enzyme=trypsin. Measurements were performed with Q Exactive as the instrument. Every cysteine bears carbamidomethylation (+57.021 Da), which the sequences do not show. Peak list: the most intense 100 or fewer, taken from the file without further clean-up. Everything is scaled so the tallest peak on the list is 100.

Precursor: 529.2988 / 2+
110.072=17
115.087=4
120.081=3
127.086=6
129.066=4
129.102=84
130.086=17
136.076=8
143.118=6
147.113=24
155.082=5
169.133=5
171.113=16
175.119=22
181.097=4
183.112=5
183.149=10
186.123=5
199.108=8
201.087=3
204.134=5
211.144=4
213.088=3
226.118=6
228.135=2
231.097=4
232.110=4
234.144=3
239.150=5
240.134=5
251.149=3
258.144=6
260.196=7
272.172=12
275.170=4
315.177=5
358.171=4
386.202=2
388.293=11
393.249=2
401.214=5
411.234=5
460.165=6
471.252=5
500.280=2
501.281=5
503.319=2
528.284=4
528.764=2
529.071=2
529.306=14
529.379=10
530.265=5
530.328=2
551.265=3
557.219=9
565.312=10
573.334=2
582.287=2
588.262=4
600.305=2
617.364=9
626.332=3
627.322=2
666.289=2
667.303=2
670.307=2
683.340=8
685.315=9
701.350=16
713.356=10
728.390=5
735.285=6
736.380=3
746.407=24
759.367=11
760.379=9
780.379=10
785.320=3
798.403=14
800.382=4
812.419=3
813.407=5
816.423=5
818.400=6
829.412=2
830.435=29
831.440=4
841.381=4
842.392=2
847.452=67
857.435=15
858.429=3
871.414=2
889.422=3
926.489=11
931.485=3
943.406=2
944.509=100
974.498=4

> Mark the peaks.
147.113 (y1 +K), 260.196 (y2 +L), 388.293 (y3 +K), 503.319 (y4 +D), 617.364 (y5 +N), 746.407 (y6 +E), 847.452 (y7 +T), 944.509 (y8 +P), 211.144 (b2 +LP), 670.307 (b6), 798.403 (b7 +K), 129.102 (y1-H2O), 130.086 (y1-NH3), 728.390 (y6-H2O), 830.435 (y7-NH3), 926.489 (y8-H2O), 780.379 (b7-H2O), 183.149 (a2), 171.113 (internal PT-CO), 181.097 (internal PT-H2O), 199.108 (internal PT), 213.088 (internal TE-H2O), 231.097 (internal TE), 358.171 (internal NDK), 460.165 (internal TEND), 557.219 (internal PTEND), 685.315 (internal PTENDK), 831.440 (y7-NH3 13C)

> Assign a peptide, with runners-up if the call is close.
LPTENDKLK [99%]

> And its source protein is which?
Carboxylic ester hydrolase (408395, A0A7M7TEU3), residues 117 to 125.

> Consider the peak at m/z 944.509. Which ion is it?
m/z 944.509 represents y8, namely the last 8 residues (PTENDKLK), charge 1+.